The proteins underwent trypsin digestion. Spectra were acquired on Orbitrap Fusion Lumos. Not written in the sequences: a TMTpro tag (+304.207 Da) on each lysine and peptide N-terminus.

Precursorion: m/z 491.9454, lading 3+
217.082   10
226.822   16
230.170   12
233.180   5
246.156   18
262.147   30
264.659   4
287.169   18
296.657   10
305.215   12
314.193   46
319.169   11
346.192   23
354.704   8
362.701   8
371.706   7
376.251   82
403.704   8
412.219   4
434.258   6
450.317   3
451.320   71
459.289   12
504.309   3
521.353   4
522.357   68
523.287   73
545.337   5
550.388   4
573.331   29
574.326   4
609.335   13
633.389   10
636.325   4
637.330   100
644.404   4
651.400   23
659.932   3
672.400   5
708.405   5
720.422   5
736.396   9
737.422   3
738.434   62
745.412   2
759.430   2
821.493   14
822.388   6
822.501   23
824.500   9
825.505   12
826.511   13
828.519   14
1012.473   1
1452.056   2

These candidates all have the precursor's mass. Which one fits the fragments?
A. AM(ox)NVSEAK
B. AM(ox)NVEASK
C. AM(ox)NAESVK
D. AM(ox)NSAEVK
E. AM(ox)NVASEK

A

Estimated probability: 0.99
Fragment matches:
637.33	b3
376.25	b1
523.29	b2
451.32	y1
522.36	y2
738.43	y4
573.33	b3-CH4SO
651.40	y3
609.34	a3
305.22	intact tag
459.29	b2-CH4SO
633.39	y3-H2O
217.08	internal SE
736.40	b4
720.42	y4-H2O
708.41	a4
672.40	b4-CH4SO
759.43	b5-CH4SO